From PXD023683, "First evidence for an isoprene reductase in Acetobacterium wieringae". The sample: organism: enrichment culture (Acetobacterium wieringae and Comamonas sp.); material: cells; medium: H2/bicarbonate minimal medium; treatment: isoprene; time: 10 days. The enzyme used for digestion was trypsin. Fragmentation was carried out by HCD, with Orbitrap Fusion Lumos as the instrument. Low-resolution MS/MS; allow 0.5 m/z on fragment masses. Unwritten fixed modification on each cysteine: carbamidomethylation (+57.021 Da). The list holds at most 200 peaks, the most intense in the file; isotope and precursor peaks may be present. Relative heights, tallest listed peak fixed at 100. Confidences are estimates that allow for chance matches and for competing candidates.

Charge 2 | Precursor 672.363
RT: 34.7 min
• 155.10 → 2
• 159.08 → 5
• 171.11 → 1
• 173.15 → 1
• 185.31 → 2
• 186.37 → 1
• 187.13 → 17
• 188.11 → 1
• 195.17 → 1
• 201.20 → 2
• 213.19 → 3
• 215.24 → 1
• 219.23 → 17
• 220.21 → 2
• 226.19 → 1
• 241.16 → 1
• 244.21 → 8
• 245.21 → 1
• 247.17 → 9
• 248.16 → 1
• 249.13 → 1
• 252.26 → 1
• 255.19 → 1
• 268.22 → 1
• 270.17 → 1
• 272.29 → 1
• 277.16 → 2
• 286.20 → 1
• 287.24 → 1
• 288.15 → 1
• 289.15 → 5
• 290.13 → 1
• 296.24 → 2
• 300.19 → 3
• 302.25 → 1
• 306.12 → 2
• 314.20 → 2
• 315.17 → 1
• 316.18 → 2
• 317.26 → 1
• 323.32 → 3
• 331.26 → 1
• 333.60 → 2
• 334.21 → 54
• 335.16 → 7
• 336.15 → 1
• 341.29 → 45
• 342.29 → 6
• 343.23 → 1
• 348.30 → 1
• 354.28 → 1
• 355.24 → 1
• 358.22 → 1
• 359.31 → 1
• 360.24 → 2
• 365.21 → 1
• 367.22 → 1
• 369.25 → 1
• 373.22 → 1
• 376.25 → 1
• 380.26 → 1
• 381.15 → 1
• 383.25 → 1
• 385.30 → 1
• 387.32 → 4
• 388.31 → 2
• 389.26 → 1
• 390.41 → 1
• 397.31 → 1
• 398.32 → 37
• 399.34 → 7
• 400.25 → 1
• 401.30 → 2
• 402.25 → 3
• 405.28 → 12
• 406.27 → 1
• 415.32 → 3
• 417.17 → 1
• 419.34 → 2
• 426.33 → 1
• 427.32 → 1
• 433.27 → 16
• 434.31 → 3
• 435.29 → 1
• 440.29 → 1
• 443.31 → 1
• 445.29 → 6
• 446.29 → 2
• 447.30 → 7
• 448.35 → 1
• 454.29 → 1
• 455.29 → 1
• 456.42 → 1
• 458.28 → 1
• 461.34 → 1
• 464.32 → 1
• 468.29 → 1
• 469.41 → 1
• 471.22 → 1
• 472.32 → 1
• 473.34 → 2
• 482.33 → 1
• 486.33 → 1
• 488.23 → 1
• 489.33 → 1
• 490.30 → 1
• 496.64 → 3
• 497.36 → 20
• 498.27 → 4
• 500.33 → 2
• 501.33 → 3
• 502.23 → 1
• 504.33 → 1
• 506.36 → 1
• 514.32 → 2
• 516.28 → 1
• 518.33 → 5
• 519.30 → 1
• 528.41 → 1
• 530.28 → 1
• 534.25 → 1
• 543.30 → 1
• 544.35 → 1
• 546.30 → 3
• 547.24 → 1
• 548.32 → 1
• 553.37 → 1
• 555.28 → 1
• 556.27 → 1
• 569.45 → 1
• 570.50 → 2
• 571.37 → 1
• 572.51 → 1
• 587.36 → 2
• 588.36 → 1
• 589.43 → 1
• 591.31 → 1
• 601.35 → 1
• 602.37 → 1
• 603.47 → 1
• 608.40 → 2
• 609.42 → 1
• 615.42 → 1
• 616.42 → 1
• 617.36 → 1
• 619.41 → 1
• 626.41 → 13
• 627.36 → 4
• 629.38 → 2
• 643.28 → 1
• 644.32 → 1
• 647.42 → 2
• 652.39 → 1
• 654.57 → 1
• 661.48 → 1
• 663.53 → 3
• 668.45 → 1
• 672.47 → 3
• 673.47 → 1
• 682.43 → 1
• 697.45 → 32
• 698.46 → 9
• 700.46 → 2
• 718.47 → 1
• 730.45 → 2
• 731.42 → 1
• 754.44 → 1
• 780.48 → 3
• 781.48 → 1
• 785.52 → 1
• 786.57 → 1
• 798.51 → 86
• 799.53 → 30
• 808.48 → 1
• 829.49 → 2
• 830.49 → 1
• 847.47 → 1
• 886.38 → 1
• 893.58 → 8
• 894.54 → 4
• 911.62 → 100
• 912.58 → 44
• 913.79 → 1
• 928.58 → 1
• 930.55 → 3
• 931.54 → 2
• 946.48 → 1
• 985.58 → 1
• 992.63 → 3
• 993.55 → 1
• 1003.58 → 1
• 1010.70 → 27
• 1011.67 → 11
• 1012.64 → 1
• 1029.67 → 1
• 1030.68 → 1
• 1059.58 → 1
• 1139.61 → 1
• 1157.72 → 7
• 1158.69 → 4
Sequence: GEFVLTAEVGPPK
Match confidence: 99%
Modified residues: none
Chemical formula: C62H98N14O19
Precursor neutral mass: 1342.711 Da
Fragment annotation: 159.08 [a(2)], 187.13 [b(2)], 244.21 [y(2)], 306.12 [a(3)], 316.18 [b(3)-H2O], 323.32 [y(3)-H2O], 334.21 [b(3)], 341.29 [y(3)], 398.32 [y(4)], 399.34 [y(4) 13C], 405.28 [a(4)], 415.32 [b(4)-H2O], 433.27 [b(4)], 434.31 [b(4) 13C], 497.36 [y(5)], 498.27 [y(5) 13C], 518.33 [a(5)], 546.30 [b(5)], 547.24 [b(5) 13C], 608.40 [y(6)-H2O], 609.42 [y(6)-H2O 13C], 626.41 [y(6)], 627.36 [y(6) 13C], 629.38 [b(6)-H2O], 663.53 [precursor-H2O(2+)], 697.45 [y(7)], 698.46 [y(7) 13C], 780.48 [y(8)-H2O], 781.48 [y(8)-H2O 13C], 798.51 [y(8)], 799.53 [y(8) 13C], 829.49 [b(8)-H2O], 830.49 [b(8)-H2O 13C], 893.58 [y(9)-H2O], 911.62 [y(9)], 912.58 [y(9) 13C], 992.63 [y(10)-H2O], 993.55 [y(10)-H2O 13C], 1010.70 [y(10)], 1011.67 [y(10) 13C], 1157.72 [y(11)], 1158.69 [y(11) 13C]